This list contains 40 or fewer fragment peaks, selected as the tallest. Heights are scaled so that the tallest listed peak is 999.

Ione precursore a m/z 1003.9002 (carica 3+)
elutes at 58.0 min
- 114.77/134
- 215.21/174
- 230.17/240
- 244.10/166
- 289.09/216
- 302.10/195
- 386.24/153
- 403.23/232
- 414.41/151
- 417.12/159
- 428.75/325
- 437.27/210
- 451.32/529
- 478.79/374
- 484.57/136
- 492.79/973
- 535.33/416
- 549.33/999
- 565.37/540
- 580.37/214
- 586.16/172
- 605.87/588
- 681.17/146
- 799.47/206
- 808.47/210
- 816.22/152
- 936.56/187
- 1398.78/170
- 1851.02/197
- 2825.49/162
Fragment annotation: 451.32 -> y1, 580.37 -> y2, 808.47 -> y4, 565.37 -> b2, 799.47 -> b4, 428.75 -> b5(2+), 492.79 -> b6(2+), 549.33 -> b7(2+), 605.87 -> b8(2+), 244.10 -> internal DQ
Peptide call: [TMTpro]-FLPHGQLLFLNDQFVQDLEK[TMTpro], fairly high
Elemental formula: C129[13C]14H219N29[15N]4O37 | Intensity explained: 54% | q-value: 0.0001 | Protein's organism: Mus musculus

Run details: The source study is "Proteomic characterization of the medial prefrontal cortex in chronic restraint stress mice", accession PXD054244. Source organism: Mus musculus. The sample: material: medial prefrontal cortex. Proteins were proteolysed with trypsin. Data were collected on Orbitrap Fusion Lumos.